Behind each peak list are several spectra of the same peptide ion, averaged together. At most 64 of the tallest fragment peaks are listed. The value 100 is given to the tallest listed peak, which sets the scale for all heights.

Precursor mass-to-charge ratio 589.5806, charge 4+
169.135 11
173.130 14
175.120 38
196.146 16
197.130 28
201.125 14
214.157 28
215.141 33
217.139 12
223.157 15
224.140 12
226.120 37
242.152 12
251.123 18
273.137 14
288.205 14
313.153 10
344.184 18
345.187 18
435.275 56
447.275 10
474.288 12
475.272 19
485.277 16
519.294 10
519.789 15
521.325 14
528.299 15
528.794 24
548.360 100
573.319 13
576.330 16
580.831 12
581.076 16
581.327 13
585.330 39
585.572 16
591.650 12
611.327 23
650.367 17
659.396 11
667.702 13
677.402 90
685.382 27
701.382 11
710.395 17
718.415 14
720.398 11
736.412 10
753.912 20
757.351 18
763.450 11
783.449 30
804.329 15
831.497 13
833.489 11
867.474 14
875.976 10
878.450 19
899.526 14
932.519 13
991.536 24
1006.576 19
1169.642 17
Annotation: [(173.130, "SL-CO internal"), (175.120, "y1"), (201.125, "SL internal"), (214.157, "a2"), (224.140, "b2-H2O"), (242.152, "b2"), (288.205, "y2"), (435.275, "y3"), (474.288, "b4-H2O"), (475.272, "b4-NH3"), (485.277, "b8-NH3++"), (528.299, "b9-H2O++"), (528.794, "b9-NH3++"), (548.360, "y4"), (585.330, "y9++"), (659.396, "y5-H2O"), (667.702, "y16+++"), (677.402, "y5"), (685.382, "y11++"), (718.415, "b6-H2O"), (753.912, "y12++"), (831.497, "b7-H2O"), (875.976, "y14++"), (932.519, "y15++"), (1006.576, "y8"), (1169.642, "y9")]
Top hit: QLLHLMIHSLYSNKEIFLR, 99%
Bonds covered: 13 of 18
Order taken from the database: Q1-L2, M6-I7, S9-L10, S12-K14

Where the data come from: The sample was prepared from Escherichia coli. Fragmented by HCD.